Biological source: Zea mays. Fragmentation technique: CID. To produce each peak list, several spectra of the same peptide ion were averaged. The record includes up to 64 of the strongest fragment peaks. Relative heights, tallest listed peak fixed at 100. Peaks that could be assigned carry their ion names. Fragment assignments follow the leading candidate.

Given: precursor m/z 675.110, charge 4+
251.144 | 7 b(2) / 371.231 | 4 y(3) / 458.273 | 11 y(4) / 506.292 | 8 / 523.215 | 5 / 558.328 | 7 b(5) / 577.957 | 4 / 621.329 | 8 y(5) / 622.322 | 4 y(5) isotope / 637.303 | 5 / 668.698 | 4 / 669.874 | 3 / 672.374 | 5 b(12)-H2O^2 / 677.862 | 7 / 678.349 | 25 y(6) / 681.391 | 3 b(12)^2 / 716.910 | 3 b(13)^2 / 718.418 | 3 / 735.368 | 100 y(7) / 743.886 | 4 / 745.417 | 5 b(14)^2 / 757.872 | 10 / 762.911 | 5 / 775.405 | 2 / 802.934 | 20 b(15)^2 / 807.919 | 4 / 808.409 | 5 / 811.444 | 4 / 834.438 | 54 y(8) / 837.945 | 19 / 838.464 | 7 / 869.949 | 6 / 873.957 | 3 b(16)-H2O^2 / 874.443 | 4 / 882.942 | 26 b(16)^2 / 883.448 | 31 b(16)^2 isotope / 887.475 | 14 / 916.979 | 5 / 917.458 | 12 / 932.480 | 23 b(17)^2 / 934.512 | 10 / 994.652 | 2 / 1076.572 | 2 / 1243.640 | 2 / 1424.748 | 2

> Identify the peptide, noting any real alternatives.
LHPPIPLLLHETAGDC[Carbamidomethyl]VVGGYSVPR
Estimated confidence: secure